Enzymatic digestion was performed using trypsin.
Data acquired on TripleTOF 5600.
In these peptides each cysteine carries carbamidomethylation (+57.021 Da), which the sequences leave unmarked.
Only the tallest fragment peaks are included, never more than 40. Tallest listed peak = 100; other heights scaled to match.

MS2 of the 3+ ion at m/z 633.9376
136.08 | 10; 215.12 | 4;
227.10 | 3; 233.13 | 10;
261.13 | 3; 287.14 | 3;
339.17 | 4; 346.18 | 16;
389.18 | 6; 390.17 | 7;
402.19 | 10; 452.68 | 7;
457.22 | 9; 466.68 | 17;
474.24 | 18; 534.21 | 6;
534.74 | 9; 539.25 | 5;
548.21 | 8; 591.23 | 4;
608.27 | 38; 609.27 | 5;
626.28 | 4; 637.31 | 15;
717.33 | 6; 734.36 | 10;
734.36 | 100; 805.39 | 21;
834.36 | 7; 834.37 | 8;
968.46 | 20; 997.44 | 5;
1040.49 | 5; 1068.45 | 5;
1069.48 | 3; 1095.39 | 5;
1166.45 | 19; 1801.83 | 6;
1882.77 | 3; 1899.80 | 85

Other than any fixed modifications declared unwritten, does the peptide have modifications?
Yes, this peptide carries phosphorylation on S5.

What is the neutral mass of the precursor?
Evaluating 3 × (m/z − 1.00728) gives 1898.791 Da.

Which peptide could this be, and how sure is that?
{"NMRHS[+79.9663]PEYAPYQGGGR": "99%"}

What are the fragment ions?
1899.80 -> p, 608.27 -> b5-H3PO4, 805.39 -> y8, 968.46 -> y9, 1166.45 -> b9, 474.24 -> y5, 466.68 -> b7^2, 346.18 -> y4, 637.31 -> y6, 136.08 -> imm(Y), 734.36 -> y7, 402.19 -> b3, 457.22 -> y5-NH3, 534.74 -> b9-H3PO4^2, 548.21 -> b8^2, 834.37 -> b7-H3PO4, 390.17 -> int. PEY, 717.33 -> y7-NH3, 389.18 -> int. PYQ, 539.25 -> b4, 1095.39 -> b8, 997.44 -> b8-H3PO4, 261.13 -> b4-H2O^2